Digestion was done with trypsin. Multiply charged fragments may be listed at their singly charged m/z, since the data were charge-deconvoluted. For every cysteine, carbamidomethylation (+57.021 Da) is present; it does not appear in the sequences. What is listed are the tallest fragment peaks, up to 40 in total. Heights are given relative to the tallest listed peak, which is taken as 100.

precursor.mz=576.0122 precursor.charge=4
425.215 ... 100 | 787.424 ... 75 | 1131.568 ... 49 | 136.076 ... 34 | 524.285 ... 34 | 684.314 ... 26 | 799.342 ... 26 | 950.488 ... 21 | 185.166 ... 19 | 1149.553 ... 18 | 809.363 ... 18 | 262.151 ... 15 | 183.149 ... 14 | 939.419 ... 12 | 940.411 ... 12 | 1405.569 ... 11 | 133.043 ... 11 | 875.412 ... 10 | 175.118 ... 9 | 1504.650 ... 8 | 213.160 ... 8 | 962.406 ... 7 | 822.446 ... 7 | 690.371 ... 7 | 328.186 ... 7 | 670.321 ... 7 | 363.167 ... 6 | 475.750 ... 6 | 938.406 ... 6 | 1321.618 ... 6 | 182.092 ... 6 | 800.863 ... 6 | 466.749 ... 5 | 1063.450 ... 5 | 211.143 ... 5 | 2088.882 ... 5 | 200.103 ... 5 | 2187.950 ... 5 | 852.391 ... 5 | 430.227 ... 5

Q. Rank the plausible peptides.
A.
  IVDLHCNKEETYDCVYSR 0.99

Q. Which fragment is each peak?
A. 175.118 -> y1 | 262.151 -> y2 | 425.215 -> y3 | 524.285 -> y4 | 684.314 -> y5 | 799.342 -> y6 | 962.406 -> y7 | 1063.450 -> y8 | 2088.882 -> y16 | 2187.950 -> y17 | 213.160 -> b2 | 328.186 -> b3 | 670.321 -> b11(2+) | 809.363 -> b13(2+) | 1321.618 -> b11-H2O | 185.166 -> a2 | 133.043 -> immonium C(cam) | 136.076 -> immonium Y